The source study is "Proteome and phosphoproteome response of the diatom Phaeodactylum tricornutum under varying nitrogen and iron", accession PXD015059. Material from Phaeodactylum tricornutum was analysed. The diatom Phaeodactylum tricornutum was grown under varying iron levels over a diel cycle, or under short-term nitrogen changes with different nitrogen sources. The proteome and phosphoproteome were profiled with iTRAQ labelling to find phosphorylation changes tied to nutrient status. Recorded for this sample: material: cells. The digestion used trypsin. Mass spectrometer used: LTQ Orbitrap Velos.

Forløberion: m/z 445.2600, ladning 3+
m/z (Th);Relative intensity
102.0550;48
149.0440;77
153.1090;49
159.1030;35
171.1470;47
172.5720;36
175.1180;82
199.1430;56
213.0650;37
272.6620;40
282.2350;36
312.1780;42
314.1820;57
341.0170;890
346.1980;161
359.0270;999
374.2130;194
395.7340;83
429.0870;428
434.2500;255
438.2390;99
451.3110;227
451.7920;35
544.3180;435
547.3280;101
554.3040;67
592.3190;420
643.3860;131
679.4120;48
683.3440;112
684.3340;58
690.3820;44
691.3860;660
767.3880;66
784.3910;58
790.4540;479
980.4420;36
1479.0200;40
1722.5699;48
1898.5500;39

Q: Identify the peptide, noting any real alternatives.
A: (itraq8)-TADVVVAAAGR
Confidence: 0.98

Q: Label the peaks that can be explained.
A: 175.1180 is y1; 374.2130 is y4; 544.3180 is y6; 272.6620 is y6++; 643.3860 is y7; 592.3190 is b3; 691.3860 is b4; 790.4540 is b5

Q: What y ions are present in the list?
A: y1, y4, y6 and y7.

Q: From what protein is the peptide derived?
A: Methenyltetrahydrofolate cyclohydrolase (PTTT1_LOCUS34190, A0A8J9X5X9), residues 208 to 218.

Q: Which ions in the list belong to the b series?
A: b3, b4 and b5.

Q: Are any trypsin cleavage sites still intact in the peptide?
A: No, none.